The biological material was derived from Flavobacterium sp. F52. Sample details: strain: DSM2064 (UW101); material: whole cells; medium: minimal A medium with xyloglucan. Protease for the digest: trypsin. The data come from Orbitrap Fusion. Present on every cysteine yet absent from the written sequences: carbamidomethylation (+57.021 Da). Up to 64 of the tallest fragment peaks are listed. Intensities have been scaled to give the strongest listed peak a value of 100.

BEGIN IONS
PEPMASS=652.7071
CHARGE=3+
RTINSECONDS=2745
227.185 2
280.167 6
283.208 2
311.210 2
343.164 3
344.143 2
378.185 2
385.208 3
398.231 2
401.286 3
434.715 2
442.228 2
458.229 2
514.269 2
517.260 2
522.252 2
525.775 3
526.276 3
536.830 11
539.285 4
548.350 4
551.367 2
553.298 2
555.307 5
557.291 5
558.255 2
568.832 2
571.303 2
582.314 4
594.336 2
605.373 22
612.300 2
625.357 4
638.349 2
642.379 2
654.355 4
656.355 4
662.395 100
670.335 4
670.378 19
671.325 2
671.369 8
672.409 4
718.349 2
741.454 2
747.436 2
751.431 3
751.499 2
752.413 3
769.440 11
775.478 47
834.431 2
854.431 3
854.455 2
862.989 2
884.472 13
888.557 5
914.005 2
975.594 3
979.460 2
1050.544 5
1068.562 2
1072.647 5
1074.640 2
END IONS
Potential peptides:
1. ITIENVVDPSIIGGFILR, near certain
Elemental formula: C90H150N22O26 | Theoretical neutral mass: 1955.1092 Da | Matched intensity: 70% | Bonds covered: 11 of 17 | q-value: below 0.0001 | Order taken from the database: I1-N5, I16-R18
What each peak is: {"401.286": "y(3)", "442.228": "ENVV internal", "536.830": "y(10)++", "548.350": "y(4)", "553.298": "b(5)-H2O", "571.303": "b(5)", "594.336": "y(11)++", "605.373": "y(5)", "642.379": "a(6)", "662.395": "y(6)", "670.378": "b(6)", "751.431": "b(7)-H2O", "752.413": "b(7)-NH3", "769.440": "b(7)", "775.478": "y(7)", "862.989": "y(16)-NH3++", "884.472": "b(8)", "888.557": "y(8)", "975.594": "y(9)", "1050.544": "b(10)-H2O", "1068.562": "b(10)", "1072.647": "y(10)"}